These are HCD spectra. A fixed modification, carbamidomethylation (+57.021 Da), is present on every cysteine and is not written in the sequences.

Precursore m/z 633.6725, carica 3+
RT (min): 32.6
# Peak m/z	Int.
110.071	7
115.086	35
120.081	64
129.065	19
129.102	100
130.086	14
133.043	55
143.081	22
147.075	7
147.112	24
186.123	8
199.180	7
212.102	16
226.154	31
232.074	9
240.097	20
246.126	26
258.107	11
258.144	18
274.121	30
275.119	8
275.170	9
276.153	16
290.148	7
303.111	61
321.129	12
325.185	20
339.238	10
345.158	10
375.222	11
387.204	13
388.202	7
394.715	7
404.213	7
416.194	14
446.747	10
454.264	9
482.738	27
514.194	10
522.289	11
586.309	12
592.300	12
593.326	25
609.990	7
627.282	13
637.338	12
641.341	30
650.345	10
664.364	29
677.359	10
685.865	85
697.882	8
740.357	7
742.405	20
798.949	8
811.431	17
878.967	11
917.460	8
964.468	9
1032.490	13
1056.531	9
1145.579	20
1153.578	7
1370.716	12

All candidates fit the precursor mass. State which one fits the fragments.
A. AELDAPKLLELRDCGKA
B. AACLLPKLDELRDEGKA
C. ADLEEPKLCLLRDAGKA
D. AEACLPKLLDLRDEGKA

B, which is AACLLPKLDELRDEGKA. Per candidate, the matched b and y ions number 1 for A, 15 for B, 1 for C and 3 for D.

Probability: 0.99
Interpreted peaks:
- y_3, 275.170
- y_4, 404.213
- y_7²⁺, 394.715
- y_8, 917.460
- y_9, 1032.490
- y_10, 1145.579
- y_11²⁺, 637.338
- y_12, 1370.716
- y_12²⁺, 685.865
- y_13²⁺, 742.405
- y_14²⁺, 798.949
- y_15²⁺, 878.967
- y_15³⁺, 586.309
- y_16³⁺, 609.990
- b_2, 143.081
- b_3, 303.111
- b_4, 416.194
- y_3-NH3, 258.144
- a_2, 115.086
- a_3, 275.119
- a_4, 388.202
- int LPK, 339.238
- int ACL, 345.158
- int CLL, 387.204
- int PKLD, 454.264
- imm(C(cam)), 133.043